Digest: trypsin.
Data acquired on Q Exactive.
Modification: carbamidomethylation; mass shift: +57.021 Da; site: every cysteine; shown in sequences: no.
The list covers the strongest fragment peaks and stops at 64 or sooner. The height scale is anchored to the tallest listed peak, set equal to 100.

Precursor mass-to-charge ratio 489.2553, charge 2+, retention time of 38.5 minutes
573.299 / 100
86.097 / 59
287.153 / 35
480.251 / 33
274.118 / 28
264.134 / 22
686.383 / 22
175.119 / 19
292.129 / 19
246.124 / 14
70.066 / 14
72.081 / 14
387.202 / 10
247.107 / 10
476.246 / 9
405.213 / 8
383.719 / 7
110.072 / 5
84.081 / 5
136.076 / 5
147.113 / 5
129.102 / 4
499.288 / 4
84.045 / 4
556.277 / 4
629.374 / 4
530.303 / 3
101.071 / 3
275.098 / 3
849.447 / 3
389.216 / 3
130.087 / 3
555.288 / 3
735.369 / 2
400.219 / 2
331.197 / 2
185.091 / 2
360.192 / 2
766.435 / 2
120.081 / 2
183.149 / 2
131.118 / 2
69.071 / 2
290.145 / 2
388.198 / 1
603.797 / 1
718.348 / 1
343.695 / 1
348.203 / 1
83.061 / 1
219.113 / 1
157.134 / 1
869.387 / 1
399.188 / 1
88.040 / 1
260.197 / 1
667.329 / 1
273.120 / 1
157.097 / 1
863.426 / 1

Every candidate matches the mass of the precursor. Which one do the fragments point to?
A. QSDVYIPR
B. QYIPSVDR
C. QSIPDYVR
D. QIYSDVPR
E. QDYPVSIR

B = QYIPSVDR.

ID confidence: 99%
Annotation: 573.299: y5; 86.097: imm(L/I); 287.153: y5^2; 480.251: parent-18^2; 274.118: b2-18; 264.134: a2; 686.383: y6; 175.119: y1; 292.129: b2; 70.066: imm(P); 72.081: imm(V); 387.202: b3-18; 476.246: y4; 405.213: b3; 136.076: imm(Y); 84.045: imm(Q-17); 556.277: y5-17; 101.071: a1; 849.447: y7; 389.216: y3; 555.288: y5-18; 185.091: PS internal; 290.145: y2; 343.695: y6^2; 399.188: PSVD internal; 88.040: imm(D); 273.120: y2-17; 157.097: PS-28 internal